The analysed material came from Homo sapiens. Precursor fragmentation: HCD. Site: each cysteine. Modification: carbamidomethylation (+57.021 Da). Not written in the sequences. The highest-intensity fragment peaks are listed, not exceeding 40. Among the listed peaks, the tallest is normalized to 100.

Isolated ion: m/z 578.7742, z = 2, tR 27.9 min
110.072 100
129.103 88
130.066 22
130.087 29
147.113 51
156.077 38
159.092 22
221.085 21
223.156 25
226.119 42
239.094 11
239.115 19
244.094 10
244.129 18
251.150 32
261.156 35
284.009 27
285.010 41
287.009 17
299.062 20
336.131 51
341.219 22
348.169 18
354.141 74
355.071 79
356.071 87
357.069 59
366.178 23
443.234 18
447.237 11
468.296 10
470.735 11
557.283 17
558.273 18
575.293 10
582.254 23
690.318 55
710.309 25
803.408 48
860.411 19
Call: TDHIDQWNK
Probability: 99%
Alternative assignments: nothing close
Modified residues: none
Monoisotopic mass: 1155.5309 Da
Share of listed intensity explained: 58%
Bond coverage: 7 of 8
Neutral mass: 1155.534 Da
Fragment ions: 110.072 = Imm-H, 129.103 = y1-H2O, 354.141 = b3, 690.318 = y5, 336.131 = b3-H2O, 147.113 = y1, 803.408 = y6, 261.156 = y2, 251.150 = internal HI, 130.087 = y1-NH3, 710.309 = b6, 223.156 = internal HI-CO, 582.254 = b5, 366.178 = internal DHI, 159.092 = Imm-W, 558.273 = y4-NH3, 244.129 = y2-NH3, 557.283 = y4-H2O, 470.735 = y7++, 447.237 = y3, 244.094 = internal DQ, 575.293 = y4